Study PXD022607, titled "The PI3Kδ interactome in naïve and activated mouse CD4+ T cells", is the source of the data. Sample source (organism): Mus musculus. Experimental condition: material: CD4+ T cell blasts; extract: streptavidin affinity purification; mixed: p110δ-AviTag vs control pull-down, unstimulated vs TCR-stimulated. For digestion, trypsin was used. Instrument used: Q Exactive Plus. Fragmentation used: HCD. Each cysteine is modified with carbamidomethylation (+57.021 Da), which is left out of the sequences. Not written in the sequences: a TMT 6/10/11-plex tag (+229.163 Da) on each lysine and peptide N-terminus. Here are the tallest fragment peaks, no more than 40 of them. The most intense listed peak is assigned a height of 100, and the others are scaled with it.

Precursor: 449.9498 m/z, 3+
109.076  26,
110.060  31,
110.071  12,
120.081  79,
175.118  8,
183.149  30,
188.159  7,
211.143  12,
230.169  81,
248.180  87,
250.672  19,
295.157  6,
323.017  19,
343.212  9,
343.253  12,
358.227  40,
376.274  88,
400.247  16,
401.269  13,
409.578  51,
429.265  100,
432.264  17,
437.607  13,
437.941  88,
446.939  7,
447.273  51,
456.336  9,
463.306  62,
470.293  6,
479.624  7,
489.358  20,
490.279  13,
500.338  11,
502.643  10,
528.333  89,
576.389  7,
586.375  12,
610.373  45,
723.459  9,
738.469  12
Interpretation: QAVPLFSK
Probability: 99%
Calculated mass: 1346.8328 Da
Intensity explained: 54%
Bonds covered: 7 of 7
Observed mass: 1346.828 Da
Fragment ions: 429.27 (b2); 528.33 (b3); 376.27 (y1); 230.17 (cleaved tag); 120.08 (immonium F); 463.31 (y2); 610.37 (y3); 358.23 (b1); 183.15 (internal PL-CO); 401.27 (a2); 738.47 (b5); 211.14 (internal PL); 500.34 (a3); 723.46 (y4)